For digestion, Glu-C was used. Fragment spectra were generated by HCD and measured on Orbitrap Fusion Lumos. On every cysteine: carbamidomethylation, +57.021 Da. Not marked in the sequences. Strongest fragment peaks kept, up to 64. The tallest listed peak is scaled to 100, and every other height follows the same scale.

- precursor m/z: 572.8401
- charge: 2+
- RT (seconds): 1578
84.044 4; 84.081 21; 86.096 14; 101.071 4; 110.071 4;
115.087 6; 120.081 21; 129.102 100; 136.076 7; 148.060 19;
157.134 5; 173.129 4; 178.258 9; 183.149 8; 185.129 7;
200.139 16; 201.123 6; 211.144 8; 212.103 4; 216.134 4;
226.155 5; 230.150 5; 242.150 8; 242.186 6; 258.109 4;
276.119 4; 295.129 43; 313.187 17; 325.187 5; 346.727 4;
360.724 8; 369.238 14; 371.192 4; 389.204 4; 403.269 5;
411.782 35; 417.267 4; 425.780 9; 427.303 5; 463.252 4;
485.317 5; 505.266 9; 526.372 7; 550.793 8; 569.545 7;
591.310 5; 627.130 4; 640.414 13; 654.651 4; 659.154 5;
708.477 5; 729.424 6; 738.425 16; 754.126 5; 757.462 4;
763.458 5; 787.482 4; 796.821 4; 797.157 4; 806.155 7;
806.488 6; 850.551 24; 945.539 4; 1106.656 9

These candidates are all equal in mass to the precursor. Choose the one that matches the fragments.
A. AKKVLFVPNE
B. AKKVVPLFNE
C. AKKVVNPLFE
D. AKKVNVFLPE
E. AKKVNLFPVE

C - AKKVVNPLFE. b and y ions matched: 4 for A, 5 for B, 11 for C, 7 for D and 4 for E.

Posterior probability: 99%
Peaks accounted for: 148.06 is y(1) +E; 295.13 is y(2) +F; 505.27 is y(4) +PL; 945.54 is y(8); 200.14 is b(2) +AK; 427.30 is b(4) +KV; 526.37 is b(5) +V; 640.41 is b(6) +N; 369.24 is b(7)^2+ +P; 850.55 is b(8) +L; 425.78 is b(8)^2+; 360.72 is b(7)-NH3^2+; 417.27 is b(8)-NH3^2+; 313.19 is int(VVN); 325.19 is int(NPL); 84.04 is imm E-H2O; 84.08 is imm K-NH3; 86.10 is imm L/I; 120.08 is imm F